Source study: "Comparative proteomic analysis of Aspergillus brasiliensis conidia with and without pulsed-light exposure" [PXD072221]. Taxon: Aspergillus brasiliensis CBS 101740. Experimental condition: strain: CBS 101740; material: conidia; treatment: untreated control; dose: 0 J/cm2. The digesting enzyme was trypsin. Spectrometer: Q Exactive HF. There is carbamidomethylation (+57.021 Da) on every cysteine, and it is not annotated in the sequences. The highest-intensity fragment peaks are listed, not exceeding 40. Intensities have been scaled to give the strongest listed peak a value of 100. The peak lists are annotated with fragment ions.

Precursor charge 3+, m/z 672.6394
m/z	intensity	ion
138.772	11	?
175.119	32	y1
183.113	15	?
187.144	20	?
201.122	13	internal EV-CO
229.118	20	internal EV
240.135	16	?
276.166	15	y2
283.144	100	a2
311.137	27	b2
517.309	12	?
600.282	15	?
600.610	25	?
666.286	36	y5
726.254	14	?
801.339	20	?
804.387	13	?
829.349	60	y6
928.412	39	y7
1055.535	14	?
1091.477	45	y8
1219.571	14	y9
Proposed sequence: YFEVEEKYVYCTETR (confidence 99%)
Mods: only the fixed ones; Explained intensity: 70%; Cleavages seen: 8 of 14; Protein: Glutamate decarboxylase (ASPBRDRAFT_46120, A0A1L9UAY6)